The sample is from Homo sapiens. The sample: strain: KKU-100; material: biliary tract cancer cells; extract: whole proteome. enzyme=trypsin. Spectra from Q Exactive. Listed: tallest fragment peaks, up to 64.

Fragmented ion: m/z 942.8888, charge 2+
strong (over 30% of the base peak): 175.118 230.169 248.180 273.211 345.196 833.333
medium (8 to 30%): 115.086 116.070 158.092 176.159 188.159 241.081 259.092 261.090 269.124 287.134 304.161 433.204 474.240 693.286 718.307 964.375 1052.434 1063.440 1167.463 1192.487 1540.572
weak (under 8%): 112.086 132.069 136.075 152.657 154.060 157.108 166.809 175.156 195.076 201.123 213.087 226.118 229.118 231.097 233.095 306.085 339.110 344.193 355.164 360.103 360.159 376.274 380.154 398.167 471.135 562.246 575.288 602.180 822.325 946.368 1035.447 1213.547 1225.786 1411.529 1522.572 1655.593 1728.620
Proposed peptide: (tmt)-N(deam)EEDDMVEMEEER (confidence 99%)
Chemical formula: C71[13C]4H118N17[15N]O34S2
Monoisotopic mass: 1883.7604 Da
Error: +1.4 ppm
Bonds covered: 11 of 12
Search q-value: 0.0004
Species: Homo sapiens
Fragment assignments:
* 175.12 = y1 +R
* 304.16 = y2 +E
* 433.20 = y3 +E
* 562.25 = y4 +E
* 693.29 = y5 +M
* 822.33 = y6 +E
* 1052.43 = y8 +MV
* 1167.46 = y9 +D
* 1411.53 = y11 +ED
* 1540.57 = y12 +E
* 345.20 = b1 +(tmt)-N(deam)
* 474.24 = b2 +E
* 718.31 = b4 +ED
* 833.33 = b5 +D
* 964.38 = b6 +M
* 1063.44 = b7 +V
* 1192.49 = b8 +E
* 157.11 = y1-H2O
* 158.09 = y1-NH3
* 287.13 = y2-NH3
* 1522.57 = y12-H2O
* 946.37 = b6-H2O
* 575.29 = a3
* 1035.45 = a7
* 201.12 = internal-VE-CO
* 229.12 = internal-VE
* 231.10 = internal-EE-CO
* 233.10 = internal-EM-CO
* 241.08 = internal-EE-H2O
* 259.09 = internal-EE
* 261.09 = internal-EM
* 360.10 = internal-EDD
* 360.16 = internal-MVE
* 112.09 = imm(R-NH3)
* 230.17 = whole tag